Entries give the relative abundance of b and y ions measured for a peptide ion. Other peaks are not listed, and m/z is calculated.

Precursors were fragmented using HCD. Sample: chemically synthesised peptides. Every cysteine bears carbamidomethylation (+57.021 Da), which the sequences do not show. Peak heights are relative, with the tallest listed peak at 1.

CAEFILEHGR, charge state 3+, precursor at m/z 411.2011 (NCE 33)
175.119 | 0.44 (y1)
185.103 | 0.14 (y3²⁺)
232.075 | 0.19 (b2)
232.140 | 0.24 (y2)
249.625 | 0.05 (y4²⁺)
306.167 | 0.17 (y5²⁺)
361.118 | 0.34 (b3)
362.709 | 0.08 (y6²⁺)
369.199 | 0.72 (y3)
436.243 | 0.02 (y7²⁺)
498.242 | 0.69 (y4)
508.186 | 0.09 (b4)
611.326 | 1.00 (y5)
724.410 | 0.30 (y6)
871.478 | 0.16 (y7)

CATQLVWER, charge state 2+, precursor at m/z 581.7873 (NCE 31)
175.119 | 1.00 (y1)
232.075 | 0.57 (b2)
304.162 | 0.27 (y2)
333.123 | 0.47 (b3)
461.181 | 0.03 (b4)
490.241 | 0.52 (y3)
574.265 | 0.05 (b5)
589.309 | 0.66 (y4)
702.393 | 0.63 (y5)
830.452 | 0.32 (y6)
931.500 | 0.88 (y7)
1002.537 | 0.07 (y8)

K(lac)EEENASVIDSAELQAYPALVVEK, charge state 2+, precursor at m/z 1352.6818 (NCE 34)
330.166 | 0.28 (b2)
375.224 | 0.46 (y3)
459.209 | 0.37 (b3)
755.466 | 1.00 (y7)
918.529 | 0.22 (y8)
989.567 | 0.20 (y9)

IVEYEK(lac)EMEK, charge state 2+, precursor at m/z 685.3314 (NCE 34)
147.113 | 0.15 (y1)
213.160 | 0.49 (b2)
276.155 | 0.08 (y2)
342.202 | 0.11 (b3)
407.196 | 0.21 (y3)
505.266 | 0.01 (b4)
514.734 | 0.05 (y7²⁺)
536.238 | 0.23 (y4)
736.355 | 0.34 (y5)
865.397 | 0.31 (y6)
1028.460 | 0.55 (y7)
1157.503 | 1.00 (y8)
1256.572 | 0.27 (y9)

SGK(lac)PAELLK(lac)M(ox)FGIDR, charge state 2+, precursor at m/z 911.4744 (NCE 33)
145.061 | 0.03 (b2)
175.119 | 0.21 (y1)
290.146 | 0.10 (y2)
345.177 | 1.00 (b3)
403.230 | 0.03 (y3)
442.230 | 0.03 (b4)
460.251 | 0.17 (y4)
477.739 | 0.02 (y7²⁺)
513.267 | 0.03 (b5)
607.320 | 0.21 (y5)
608.318 | 0.04 (b10²⁺)
642.309 | 0.04 (b6)
739.390 | 0.18 (y12²⁺)
754.355 | 0.21 (y6)
839.448 | 0.03 (y13²⁺)
868.477 | 0.02 (b8)
954.471 | 0.36 (y7)
1067.555 | 0.31 (y8)
1180.639 | 0.24 (y9)
1309.682 | 0.20 (y10)
1380.719 | 0.13 (y11)
1477.772 | 0.67 (y12)

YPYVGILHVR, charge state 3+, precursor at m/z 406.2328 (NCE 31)
175.119 | 0.32 (y1)
206.127 | 0.17 (y3²⁺)
261.123 | 0.74 (b2)
262.669 | 0.17 (y4²⁺)
274.187 | 0.26 (y2)
319.211 | 0.03 (y5²⁺)
347.722 | 0.37 (y6²⁺)
397.256 | 0.41 (y7²⁺)
411.246 | 0.53 (y3)
424.187 | 0.02 (b3)
472.255 | 0.02 (b8²⁺)
478.787 | 0.26 (y8²⁺)
523.255 | 0.01 (b4)
524.330 | 0.51 (y4)
527.314 | 0.16 (y9²⁺)
580.277 | 0.05 (b5)
637.414 | 0.08 (y5)
693.361 | 0.03 (b6)
694.436 | 1.00 (y6)
793.504 | 0.61 (y7)
956.568 | 0.14 (y8)

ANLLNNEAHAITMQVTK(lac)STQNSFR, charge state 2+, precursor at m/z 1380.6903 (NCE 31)
175.119 | 0.88 (y1)
299.171 | 1.00 (b3)
322.187 | 0.07 (y2)
409.219 | 0.20 (y3)
412.255 | 0.14 (b4)
523.262 | 0.38 (y4)
640.341 | 0.03 (b6)
651.321 | 0.24 (y5)
752.369 | 0.72 (y6)
769.384 | 0.30 (b7)
839.401 | 0.89 (y7)
977.480 | 0.61 (b9)
996.502 | 0.37 (y17²⁺)
1039.517 | 0.26 (y8)
1048.517 | 0.67 (b10)
1061.023 | 0.04 (y18²⁺)
1118.045 | 0.51 (y19²⁺)
1119.563 | 0.17 (b20²⁺)
1140.564 | 0.82 (y9)
1161.601 | 0.95 (b11)
1175.066 | 0.10 (y20²⁺)
1231.608 | 0.32 (y21²⁺)
1239.633 | 0.24 (y10)
1262.649 | 0.33 (b12)
1288.150 | 0.03 (y22²⁺)
1345.172 | 0.05 (y23²⁺)
1367.691 | 0.40 (y11)
1393.689 | 0.05 (b13)
1498.732 | 0.34 (y12)
1521.748 | 0.03 (b14)
1599.780 | 0.90 (y13)
1620.816 | 0.30 (b15)
1712.864 | 0.90 (y14)
1721.864 | 0.02 (b16)
1783.901 | 0.20 (y15)
1920.960 | 0.65 (y16)
1921.980 | 0.49 (b17)
1991.997 | 0.34 (y17)

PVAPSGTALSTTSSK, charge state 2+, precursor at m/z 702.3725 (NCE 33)
147.113 | 0.07 (y1)
197.128 | 1.00 (b2)
234.145 | 0.04 (y2)
268.166 | 0.64 (b3)
321.177 | 0.07 (y3)
365.218 | 0.02 (b4)
422.225 | 0.06 (y4)
452.250 | 0.01 (b5)
509.272 | 0.03 (b6)
523.272 | 0.08 (y5)
568.793 | 0.34 (y12²⁺)
604.312 | 0.16 (y13²⁺)
610.304 | 0.22 (y6)
681.357 | 0.02 (b8)
723.388 | 0.15 (y7)
794.425 | 0.16 (y8)
895.473 | 0.07 (y9)
952.495 | 0.20 (y10)
1039.527 | 0.33 (y11)
1136.579 | 0.94 (y12)
1207.616 | 0.39 (y13)
1306.685 | 0.05 (y14)

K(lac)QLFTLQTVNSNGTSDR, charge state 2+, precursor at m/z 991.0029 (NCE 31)
175.119 | 0.35 (y1)
290.146 | 0.04 (y2)
329.182 | 1.00 (b2)
442.266 | 0.71 (b3)
478.226 | 0.05 (y4)
535.247 | 0.10 (y5)
566.324 | 0.01 (b9²⁺)
589.334 | 0.15 (b4)
646.315 | 0.01 (y12²⁺)
649.290 | 0.09 (y6)
736.322 | 0.09 (y7)
752.394 | 0.05 (b13²⁺)
770.374 | 0.04 (y14²⁺)
803.466 | 0.03 (b6)
850.365 | 0.29 (y8)
949.433 | 0.45 (y9)
1050.481 | 0.44 (y10)
1178.540 | 0.44 (y11)
1245.684 | 0.01 (b10)
1291.624 | 0.24 (y12)
1392.671 | 0.28 (y13)
1539.740 | 0.30 (y14)
1652.824 | 0.11 (y15)
1780.882 | 0.01 (y16)

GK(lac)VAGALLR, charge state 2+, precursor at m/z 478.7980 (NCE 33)
175.119 | 0.49 (y1)
258.145 | 0.73 (b2)
288.203 | 0.10 (y2)
357.213 | 0.14 (b3)
401.287 | 0.02 (y3)
428.250 | 0.01 (b4)
472.324 | 0.02 (y4)
529.346 | 0.32 (y5)
556.309 | 0.01 (b6)
600.383 | 0.98 (y6)
699.451 | 1.00 (y7)

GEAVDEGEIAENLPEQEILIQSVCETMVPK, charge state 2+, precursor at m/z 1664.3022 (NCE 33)
147.113 | 0.11 (y1)
187.071 | 0.48 (b2)
244.166 | 1.00 (y2)
258.108 | 0.67 (b3)
343.234 | 0.25 (y3)
357.177 | 0.28 (b4)
472.204 | 0.23 (b5)
474.274 | 0.21 (y4)
575.322 | 0.18 (y5)
601.246 | 0.32 (b6)
787.310 | 0.44 (b8)
864.395 | 0.45 (y7)
900.395 | 0.18 (b9)
963.464 | 0.18 (y8)
971.432 | 0.32 (b10)
1050.496 | 0.53 (y9)
1178.554 | 0.58 (y10)
1291.638 | 0.44 (y11)
1327.601 | 0.33 (b13)
1404.723 | 0.33 (y12)
1646.849 | 0.11 (y14)

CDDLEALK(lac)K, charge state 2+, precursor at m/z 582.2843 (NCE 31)
147.113 | 0.87 (y1)
347.229 | 1.00 (y2)
387.242 | 0.01 (y6²⁺)
460.313 | 0.29 (y3)
531.350 | 0.77 (y4)
660.393 | 0.81 (y5)
773.477 | 0.30 (y6)
888.504 | 0.59 (y7)
1003.531 | 0.22 (y8)

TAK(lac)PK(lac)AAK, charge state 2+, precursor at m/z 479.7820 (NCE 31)
147.113 | 0.24 (y1)
173.092 | 0.24 (b2)
218.150 | 0.23 (y2)
289.187 | 0.08 (y3)
293.682 | 0.01 (y5²⁺)
335.692 | 0.01 (b5²⁺)
373.208 | 0.23 (b3)
393.740 | 0.33 (y6²⁺)
406.729 | 0.01 (b7²⁺)
429.258 | 0.03 (y7²⁺)
470.261 | 0.04 (b4)
489.303 | 0.06 (y4)
586.356 | 1.00 (y5)
670.377 | 0.01 (b5)
786.472 | 0.34 (y6)
857.509 | 0.04 (y7)

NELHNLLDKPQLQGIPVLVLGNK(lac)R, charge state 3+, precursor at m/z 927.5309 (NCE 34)
175.119 | 0.09 (y1)
244.093 | 0.12 (b2)
357.177 | 0.06 (b3)
494.236 | 0.10 (b4)
534.332 | 0.02 (y9²⁺)
546.299 | 0.10 (y4)
608.279 | 0.08 (b5)
651.844 | 0.01 (b11²⁺)
659.383 | 0.09 (y5)
721.363 | 0.10 (b6)
758.452 | 0.09 (y6)
800.926 | 0.04 (b14²⁺)
834.447 | 0.08 (b7)
857.468 | 0.03 (b15²⁺)
871.536 | 0.11 (y7)
916.559 | 0.02 (y16²⁺)
949.474 | 0.10 (b8)
970.604 | 0.05 (y8)
1067.657 | 1.00 (y9)
1077.569 | 0.04 (b9)
1174.621 | 0.03 (b10)
1180.741 | 0.03 (y10)
1237.763 | 0.16 (y11)
1302.680 | 0.02 (b11)
1365.821 | 0.06 (y12)
1478.905 | 0.03 (y13)
1704.017 | 0.06 (y15)
1713.928 | 0.02 (b15)